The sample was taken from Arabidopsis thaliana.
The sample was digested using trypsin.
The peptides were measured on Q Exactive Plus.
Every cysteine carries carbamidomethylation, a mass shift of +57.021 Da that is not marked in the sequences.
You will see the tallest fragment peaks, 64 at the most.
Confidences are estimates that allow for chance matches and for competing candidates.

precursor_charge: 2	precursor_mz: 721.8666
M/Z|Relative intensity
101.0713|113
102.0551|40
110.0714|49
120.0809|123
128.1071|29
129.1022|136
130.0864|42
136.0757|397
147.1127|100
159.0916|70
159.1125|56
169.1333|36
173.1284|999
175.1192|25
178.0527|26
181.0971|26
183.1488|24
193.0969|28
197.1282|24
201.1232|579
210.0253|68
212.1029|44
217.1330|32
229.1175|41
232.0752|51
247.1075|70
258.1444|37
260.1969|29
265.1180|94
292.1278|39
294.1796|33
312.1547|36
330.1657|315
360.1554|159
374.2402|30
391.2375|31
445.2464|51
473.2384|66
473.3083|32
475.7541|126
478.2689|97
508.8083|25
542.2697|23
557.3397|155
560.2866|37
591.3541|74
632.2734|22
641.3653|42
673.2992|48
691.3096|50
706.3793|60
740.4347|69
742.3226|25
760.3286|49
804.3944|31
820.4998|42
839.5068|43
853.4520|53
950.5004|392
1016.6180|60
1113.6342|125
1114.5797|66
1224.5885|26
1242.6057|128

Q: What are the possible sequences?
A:
1. TVEYPFDISMIK [99%]

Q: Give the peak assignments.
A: y1 at 147.11; y2 at 260.20; y3 at 391.24; y4 at 478.27; y5 at 591.35; y6 at 706.38; y7 at 853.45; y8 at 950.50; y8++ at 475.75; y10 at 1242.61; b2 at 201.12; b3 at 330.17; y1-H2O at 129.10; y1-NH3 at 130.09; y10-H2O at 1224.59; b3-H2O at 312.15; a2 at 173.13; int. VE at 229.12; int. PFD at 360.16; int. ISMI at 445.25; int. PFDI at 473.24; int. PFDISM at 691.31; E immonium at 102.06; F immonium at 120.08; Y immonium at 136.08
Probable co-eluting peptide: ACASLEAGYQPPVTFVVVQK, 3+, precursor 722.04. Ions: b2 at 232.08; y3 at 374.24; y4 at 473.31; b6 at 632.27; b8 at 760.33; y9 at 1016.62